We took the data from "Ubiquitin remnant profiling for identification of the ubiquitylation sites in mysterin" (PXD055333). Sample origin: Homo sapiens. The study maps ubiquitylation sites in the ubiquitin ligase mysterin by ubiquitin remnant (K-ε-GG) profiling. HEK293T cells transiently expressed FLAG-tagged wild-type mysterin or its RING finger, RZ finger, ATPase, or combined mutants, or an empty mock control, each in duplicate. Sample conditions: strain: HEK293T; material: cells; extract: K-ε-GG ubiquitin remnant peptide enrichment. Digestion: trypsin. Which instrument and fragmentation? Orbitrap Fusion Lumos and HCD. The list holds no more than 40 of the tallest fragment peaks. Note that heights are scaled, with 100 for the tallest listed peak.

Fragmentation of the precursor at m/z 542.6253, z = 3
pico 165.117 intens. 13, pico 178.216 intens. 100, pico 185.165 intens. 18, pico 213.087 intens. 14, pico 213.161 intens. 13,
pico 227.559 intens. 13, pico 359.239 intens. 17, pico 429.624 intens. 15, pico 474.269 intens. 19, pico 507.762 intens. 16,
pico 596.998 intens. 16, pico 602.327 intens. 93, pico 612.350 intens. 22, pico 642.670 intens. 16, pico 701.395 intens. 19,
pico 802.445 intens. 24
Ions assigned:
- 359.239: y3+
- 474.269: y4+
- 602.327: y5+
- 701.395: y6+
- 802.445: y7+
- 507.762: y9++
- 612.350: b5+
- 213.087: int. PD
Match: LAK(+114.04)GQPDTVQDALR (90%)
Modifications: a diglycine remnant of ubiquitin on K3
Mass error: +0.5 ppm
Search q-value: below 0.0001
Organism: Homo sapiens
Neutral mass: 1624.854 Da
Residues the ladder does not order: L1-Q5, P6-D7, A12-R14